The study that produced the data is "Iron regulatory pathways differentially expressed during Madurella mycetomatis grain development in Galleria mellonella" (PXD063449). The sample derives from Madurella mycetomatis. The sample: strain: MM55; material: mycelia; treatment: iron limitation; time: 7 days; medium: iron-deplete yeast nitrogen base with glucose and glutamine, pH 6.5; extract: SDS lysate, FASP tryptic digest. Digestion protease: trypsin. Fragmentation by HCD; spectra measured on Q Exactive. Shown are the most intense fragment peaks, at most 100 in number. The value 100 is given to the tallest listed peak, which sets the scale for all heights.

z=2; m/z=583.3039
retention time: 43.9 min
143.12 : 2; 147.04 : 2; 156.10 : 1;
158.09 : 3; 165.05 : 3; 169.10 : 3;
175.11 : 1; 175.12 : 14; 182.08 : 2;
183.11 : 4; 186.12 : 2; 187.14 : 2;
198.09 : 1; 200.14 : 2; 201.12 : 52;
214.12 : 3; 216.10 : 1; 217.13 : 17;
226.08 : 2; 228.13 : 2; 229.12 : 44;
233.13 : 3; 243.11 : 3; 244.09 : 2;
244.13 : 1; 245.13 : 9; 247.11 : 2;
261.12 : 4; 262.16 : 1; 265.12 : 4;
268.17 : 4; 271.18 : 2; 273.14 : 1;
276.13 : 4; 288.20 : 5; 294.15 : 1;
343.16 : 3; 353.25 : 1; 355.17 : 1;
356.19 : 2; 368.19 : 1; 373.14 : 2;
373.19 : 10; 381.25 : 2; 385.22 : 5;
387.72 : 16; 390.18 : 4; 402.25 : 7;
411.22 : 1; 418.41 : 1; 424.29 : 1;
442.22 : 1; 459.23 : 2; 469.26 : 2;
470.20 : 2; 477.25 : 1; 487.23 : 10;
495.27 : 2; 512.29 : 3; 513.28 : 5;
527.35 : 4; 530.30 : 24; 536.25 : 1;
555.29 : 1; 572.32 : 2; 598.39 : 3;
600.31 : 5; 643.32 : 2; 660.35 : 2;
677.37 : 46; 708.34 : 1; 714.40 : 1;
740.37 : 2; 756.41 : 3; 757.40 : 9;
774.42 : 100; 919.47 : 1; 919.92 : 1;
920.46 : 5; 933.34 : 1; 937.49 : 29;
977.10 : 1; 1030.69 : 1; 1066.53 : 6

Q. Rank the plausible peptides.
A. VEYPFQNIR [99%]

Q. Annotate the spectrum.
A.
774.42,y6
201.12,a2
677.37,y5
229.12,b2
937.49,y7
530.30,y4
217.13,internal-PF-CO
387.72,y6²⁺
175.12,y1
373.19,internal-PFQ
487.23,internal-PFQN
245.13,internal-PF
757.40,y6-NH3
402.25,y3
1066.53,y8
513.28,y4-NH3
600.31,internal-PFQNI
385.22,y3-NH3
288.20,y2
920.46,y7-NH3
276.13,internal-FQ
390.18,internal-FQN
261.12,internal-YP
243.11,internal-QN
233.13,internal-YP-CO
512.29,y4-H2O
158.09,y1-NH3
228.13,internal-NI
660.35,y5-NH3
356.19,internal-QNI
200.14,internal-NI-CO
271.18,y2-NH3
536.25,internal-YPFQ

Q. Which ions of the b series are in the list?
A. b2.

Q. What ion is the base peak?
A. m/z 774.42 represents y6, namely the last 6 residues (PFQNIR), charge 1+.

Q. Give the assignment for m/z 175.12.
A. The peak at m/z 175.12 comes from y1, that is, the last residue (R), charge 1+.

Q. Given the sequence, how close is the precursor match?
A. Since the calculated m/z is 583.3037, the error works out to +0.4 ppm.